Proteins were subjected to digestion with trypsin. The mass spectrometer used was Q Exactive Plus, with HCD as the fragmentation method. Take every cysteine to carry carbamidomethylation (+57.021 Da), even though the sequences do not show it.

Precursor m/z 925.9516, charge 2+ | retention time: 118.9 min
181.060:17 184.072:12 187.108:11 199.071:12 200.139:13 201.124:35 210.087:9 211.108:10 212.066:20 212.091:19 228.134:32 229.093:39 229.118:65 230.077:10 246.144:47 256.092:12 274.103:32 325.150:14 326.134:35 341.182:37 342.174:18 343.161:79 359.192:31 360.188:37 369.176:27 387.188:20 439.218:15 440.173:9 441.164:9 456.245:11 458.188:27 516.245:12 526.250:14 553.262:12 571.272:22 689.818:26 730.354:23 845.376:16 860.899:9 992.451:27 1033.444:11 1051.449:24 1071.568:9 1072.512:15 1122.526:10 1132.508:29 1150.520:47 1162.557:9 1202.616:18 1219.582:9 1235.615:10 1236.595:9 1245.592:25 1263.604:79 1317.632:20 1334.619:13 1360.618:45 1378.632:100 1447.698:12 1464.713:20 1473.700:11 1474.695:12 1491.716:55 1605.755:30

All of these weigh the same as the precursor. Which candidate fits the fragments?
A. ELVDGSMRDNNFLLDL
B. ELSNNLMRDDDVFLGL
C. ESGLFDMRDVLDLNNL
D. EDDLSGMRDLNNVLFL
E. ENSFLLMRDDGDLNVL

(C)
Number of matched b and y ions: 3 for A, 0 for B, 15 for C, 1 for D and 0 for E.

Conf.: 99%
Ions assigned:
mz,ion
246.144,y2 +NL
360.188,y3 +N
1071.568,y9
1202.616,y10 +M
1317.632,y11 +D
1464.713,y12 +F
274.103,b3 +ESG
387.188,b4 +L
1051.449,b9
1150.520,b10 +V
1263.604,b11 +L
1378.632,b12 +D
689.818,b12++
1491.716,b13 +L
1605.755,b14 +N
228.134,y2-H2O
229.118,y2-NH3
342.174,y3-H2O
343.161,y3-NH3
456.245,y4-NH3
571.272,y5-NH3
1447.698,y12-NH3
199.071,b2-H2O
256.092,b3-H2O
369.176,b4-H2O
516.245,b5-H2O
1033.444,b9-H2O
1132.508,b10-H2O
1245.592,b11-H2O
1360.618,b12-H2O
1473.700,b13-H2O
1474.695,b13-NH3
359.192,a4
1122.526,a10
1235.615,a11
229.093,int. NN